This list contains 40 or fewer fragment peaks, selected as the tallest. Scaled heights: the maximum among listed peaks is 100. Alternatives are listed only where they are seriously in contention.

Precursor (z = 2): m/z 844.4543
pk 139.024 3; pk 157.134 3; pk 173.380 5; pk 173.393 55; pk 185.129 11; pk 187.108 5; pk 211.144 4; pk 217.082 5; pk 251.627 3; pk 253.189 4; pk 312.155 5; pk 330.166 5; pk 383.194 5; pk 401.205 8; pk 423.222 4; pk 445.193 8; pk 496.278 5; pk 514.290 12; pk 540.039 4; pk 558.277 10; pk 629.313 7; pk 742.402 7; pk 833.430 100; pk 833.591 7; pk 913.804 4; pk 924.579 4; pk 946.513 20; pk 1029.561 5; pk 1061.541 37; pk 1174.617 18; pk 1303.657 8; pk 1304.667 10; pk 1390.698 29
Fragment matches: 833.430 -> y8 | 1061.541 -> y10 | 1390.698 -> y13 | 946.513 -> y9 | 1174.617 -> y11 | 514.290 -> b5 | 185.129 -> b2 | 1304.667 -> y12 M+1 | 445.193 -> int(SELD) | 401.205 -> int(AISE) | 1303.657 -> y12 | 742.402 -> b7 | 330.166 -> int(ISE) | 496.278 -> b5-H2O | 312.155 -> int(ISE-H2O) | 217.082 -> int(SE) | 211.144 -> int(IP) | 157.134 -> a2
Peptide candidates:
* IAISELDIPNAFATGR - probable
Modifications: none; Share of listed intensity explained: 70%; Bond coverage: 7 of 15; From protein: Protease HtpX homolog (htpX, A0A0D8FRW7); Location: 98-113; Protein's organism: Ferrimicrobium acidiphilum

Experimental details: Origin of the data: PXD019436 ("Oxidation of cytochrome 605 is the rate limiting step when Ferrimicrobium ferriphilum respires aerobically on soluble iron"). The sample analysed here came from Ferrimicrobium acidiphilum DSM 19497. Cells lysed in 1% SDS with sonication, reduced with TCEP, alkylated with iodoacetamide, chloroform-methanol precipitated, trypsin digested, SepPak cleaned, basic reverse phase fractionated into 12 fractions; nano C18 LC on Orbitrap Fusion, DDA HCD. Recorded for this sample: run type: fraction series; strain: DSM 19497; material: cells; fraction: basic reverse phase fraction 01. Enzyme used for proteolysis: trypsin. Fragmentation was carried out by HCD, with Orbitrap Fusion as the instrument.